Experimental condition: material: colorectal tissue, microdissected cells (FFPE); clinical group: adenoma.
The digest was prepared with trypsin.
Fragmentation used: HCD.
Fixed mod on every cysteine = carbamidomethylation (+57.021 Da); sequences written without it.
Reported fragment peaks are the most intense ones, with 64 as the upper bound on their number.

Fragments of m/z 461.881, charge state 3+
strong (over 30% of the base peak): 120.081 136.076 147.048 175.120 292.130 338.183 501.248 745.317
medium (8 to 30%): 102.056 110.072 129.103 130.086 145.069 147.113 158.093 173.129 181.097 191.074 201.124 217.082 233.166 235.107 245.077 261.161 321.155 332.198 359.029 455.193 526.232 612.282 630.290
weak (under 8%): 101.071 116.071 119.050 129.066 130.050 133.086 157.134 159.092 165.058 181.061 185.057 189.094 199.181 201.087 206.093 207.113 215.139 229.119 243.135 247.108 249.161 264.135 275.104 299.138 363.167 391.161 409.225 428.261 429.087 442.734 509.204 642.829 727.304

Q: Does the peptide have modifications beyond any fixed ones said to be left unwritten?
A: Negative.

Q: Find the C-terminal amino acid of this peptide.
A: Arginine (R).

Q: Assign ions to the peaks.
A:
| m/z | ion |
|---|---|
| 175.120 | y1 |
| 338.183 | y2 |
| 501.248 | y3 |
| 630.290 | y4 |
| 745.317 | y5 |
| 292.130 | b2 |
| 455.193 | b3 |
| 526.232 | b4 |
| 158.093 | y1-NH3 |
| 321.155 | y2-NH3 |
| 612.282 | y4-H2O |
| 727.304 | y5-H2O |
| 275.104 | b2-NH3 |
| 509.204 | b4-NH3 |
| 264.135 | a2 |
| 201.124 | ID-CO internal |
| 207.113 | YA-CO internal |
| 217.082 | DE-CO internal |
| 229.119 | ID internal |
| 235.107 | YA internal |
| 245.077 | DE internal |
| 363.167 | QYA internal |
| 101.071 | immonium Q |
| 102.056 | immonium E |
| 136.076 | immonium Y |

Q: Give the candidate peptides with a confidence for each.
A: YQYAIDEYYR
Confidence: 99%

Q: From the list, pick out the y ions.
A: y1, y2, y3, y4 and y5.